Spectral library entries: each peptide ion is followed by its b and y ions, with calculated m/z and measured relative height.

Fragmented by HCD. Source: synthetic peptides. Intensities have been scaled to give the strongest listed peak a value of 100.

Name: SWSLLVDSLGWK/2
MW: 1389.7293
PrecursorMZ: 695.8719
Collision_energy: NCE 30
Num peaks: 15
147.113 6 y1
274.119 75 b2
333.192 8 y2
361.151 25 b3
390.214 20 y3
474.235 7 b4
503.298 7 y4
587.319 5 b5
590.330 19 y5
686.387 2 b6
705.357 39 y6
804.425 77 y7
917.509 68 y8
1030.593 28 y9
1117.625 100 y10

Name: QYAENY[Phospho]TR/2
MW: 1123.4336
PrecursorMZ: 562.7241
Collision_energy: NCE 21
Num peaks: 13
175.119 7 y1
276.167 22 y2
292.129 35 b2
363.166 10 b3
381.645 25 y5²⁺
417.163 75 y6²⁺
492.209 2 b4
498.695 8 y7²⁺
519.196 41 y3
633.239 100 y4
762.282 42 y5
833.319 81 y6
996.382 8 y7

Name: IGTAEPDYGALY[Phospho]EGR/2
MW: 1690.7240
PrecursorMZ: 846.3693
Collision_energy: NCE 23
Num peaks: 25
232.140 3 y2
272.160 3 b3
343.198 3 b4
361.183 3 y3
472.240 27 b5
604.213 6 y4
610.753 21 y10²⁺
675.274 4 y11²⁺
684.320 3 b7
710.793 2 y12²⁺
717.297 5 y5
761.317 5 y13²⁺
788.334 4 y6
789.827 4 y14²⁺
845.355 14 y7
847.383 4 b8
904.405 1 b9
975.442 2 b10
1008.419 8 y8
1088.526 1 b11
1123.446 3 y9
1220.498 100 y10
1331.556 6 b12
1349.541 5 y11
1420.578 3 y12